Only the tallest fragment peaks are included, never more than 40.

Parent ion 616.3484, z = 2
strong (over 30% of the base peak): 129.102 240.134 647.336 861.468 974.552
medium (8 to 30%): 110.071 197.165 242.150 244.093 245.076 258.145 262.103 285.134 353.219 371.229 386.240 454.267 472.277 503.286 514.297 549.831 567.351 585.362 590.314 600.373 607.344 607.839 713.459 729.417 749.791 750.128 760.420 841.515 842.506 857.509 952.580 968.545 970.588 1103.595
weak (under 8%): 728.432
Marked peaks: 262.103 y2, 503.286 y4, 590.314 y5, 647.336 y6, 760.420 y7, 861.468 y8, 974.552 y9, 1103.595 y10, 258.145 b2, 371.229 b3, 472.277 b4, 585.362 b5, 729.417 b7, 857.509 b8, 970.588 b9, 549.831 b10++, 244.093 y2-H2O, 245.076 y2-NH3, 240.134 b2-H2O, 353.219 b3-H2O, 454.267 b4-H2O, 567.351 b5-H2O, 952.580 b9-H2O, 607.344 precursor-H2O++, 607.839 precursor-NH3++, 242.150 int LQ, 386.240 int IGSK
Best match: KELTIGSKLQD, 0.99
Modifications: none
Bonds covered: 10 of 10
Protein: Protein S100-A6 (S100A6, P06703)
Residues whose order the peaks leave open: none

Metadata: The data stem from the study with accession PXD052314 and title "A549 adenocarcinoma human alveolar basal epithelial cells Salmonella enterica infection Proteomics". Organisms in this study: Escherichia coli and Homo sapiens. Experimental condition: strain: A549; material: cells. These peptides were analyzed without prior protease digestion. Note that the data were acquired on Orbitrap Exploris 480 with HCD fragmentation.